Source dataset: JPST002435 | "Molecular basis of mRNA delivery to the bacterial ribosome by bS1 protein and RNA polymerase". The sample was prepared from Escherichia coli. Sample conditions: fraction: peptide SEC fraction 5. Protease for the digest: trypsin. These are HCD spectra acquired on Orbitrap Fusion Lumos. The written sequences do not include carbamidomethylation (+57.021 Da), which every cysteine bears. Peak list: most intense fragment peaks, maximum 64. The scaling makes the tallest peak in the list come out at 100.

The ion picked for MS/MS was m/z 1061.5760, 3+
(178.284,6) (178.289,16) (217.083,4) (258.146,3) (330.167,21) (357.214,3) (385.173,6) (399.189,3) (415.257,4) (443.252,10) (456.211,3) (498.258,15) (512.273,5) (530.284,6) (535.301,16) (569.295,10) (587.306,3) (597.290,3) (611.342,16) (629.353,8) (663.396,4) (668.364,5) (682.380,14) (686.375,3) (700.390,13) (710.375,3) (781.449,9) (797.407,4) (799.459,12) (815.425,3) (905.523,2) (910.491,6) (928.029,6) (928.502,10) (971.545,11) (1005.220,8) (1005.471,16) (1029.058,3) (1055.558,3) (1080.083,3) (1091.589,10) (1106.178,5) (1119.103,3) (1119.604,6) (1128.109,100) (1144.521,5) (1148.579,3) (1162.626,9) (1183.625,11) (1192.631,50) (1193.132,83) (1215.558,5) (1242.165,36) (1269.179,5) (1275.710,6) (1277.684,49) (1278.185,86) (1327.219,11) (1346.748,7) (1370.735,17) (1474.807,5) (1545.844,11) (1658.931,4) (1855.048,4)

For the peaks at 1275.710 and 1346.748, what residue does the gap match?
Observed difference: 71.038. Matching residue: alanine (A). Residue mass: 71.037.

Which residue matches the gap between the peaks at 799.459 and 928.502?
Subtraction gives 129.043, which matches the residue mass of glutamate (E) (129.043).

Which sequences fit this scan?
TDLISVAVEPTDSPVIAQALAGEEIKPGPHK
Certainty: 0.99

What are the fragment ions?
b2 217.08
internal-SVA 258.15
b3 330.17
internal-SVAV 357.21
internal-DSPV 399.19
a4 415.26
b4 443.25
b5-H2O 512.27
b5 530.28
y5 535.30
internal-PTDSPV 597.29
b6-H2O 611.34
b6 629.35
y6 663.40
b7-H2O 682.38
b7 700.39
b8-H2O 781.45
b8 799.46
y8 905.52
b9-H2O 910.49
y18++ 928.03
b9 928.50
y19++ 971.55
y20++ 1029.06
y10 1091.59
y22-H2O++ 1119.10
y22-NH3++ 1119.60
y22++ 1128.11
y11 1162.63
y23-H2O++ 1183.63
y23++ 1192.63
y23++ isotope 1193.13
y24++ 1242.17
y25-NH3++ 1269.18
y12 1275.71
y25++ 1277.68
y25++ isotope 1278.19
y26++ 1327.22
y13 1346.75
y27++ 1370.74
y14 1474.81
y15 1545.84
y16 1658.93
y18 1855.05

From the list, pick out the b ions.
b2, b3, b4, b5, b6, b7, b8 and b9.